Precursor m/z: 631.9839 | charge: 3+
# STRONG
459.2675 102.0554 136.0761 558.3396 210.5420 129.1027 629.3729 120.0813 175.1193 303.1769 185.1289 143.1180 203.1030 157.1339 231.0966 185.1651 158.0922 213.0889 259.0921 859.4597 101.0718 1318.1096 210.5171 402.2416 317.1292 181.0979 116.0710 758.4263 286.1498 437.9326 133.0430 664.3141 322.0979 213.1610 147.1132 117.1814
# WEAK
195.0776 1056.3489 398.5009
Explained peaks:
175.1193  y1
303.1769  y3
402.2416  y4
459.2675  y5
558.3396  y6
629.3729  y7
758.4263  y8
859.4597  y9
185.1289  b2
664.3141  b6
158.0922  y1-NH3
286.1498  y3-NH3
157.1339  a2
203.1030  int ET-CO
213.0889  int ET-H2O
231.0966  int ET
317.1292  int C[Carbamidomethyl]GV
102.0554  immonium E
133.0430  immonium C(cam)
136.0761  immonium Y
Proposed peptide: LAYC[Carbamidomethyl]GVELETEAVGVGAR
Conf.: 99%
Chemical formula: C81H132N22O28S
Mass error: -0.2 ppm
Bonds covered: 10 of 17
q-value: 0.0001
Source protein: Beta sliding clamp (dnaN, Q0KFR7)
Protein positions: 178-195
Protein's organism: Cupriavidus necator
Observed mass: 1892.930 Da
Order not fixed by the main ion series: L1-A2, Y3-V6, E7-E9, G16-A17

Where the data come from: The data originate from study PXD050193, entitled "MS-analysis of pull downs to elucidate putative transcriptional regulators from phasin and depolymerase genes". This sample is of Cupriavidus necator H16 origin. The sample: strain: Re2058/pCB113 (derived from H16); material: promoter pull-down eluate from crude protein extract; medium: mineral salts medium with canola oil and urea; treatment: promoter DNA pull-down. Digestion enzyme: trypsin. Instrument of acquisition: Q Exactive HF. Peaks come from MaxQuant's processed lists, in which most multiply charged fragments are given as 1+.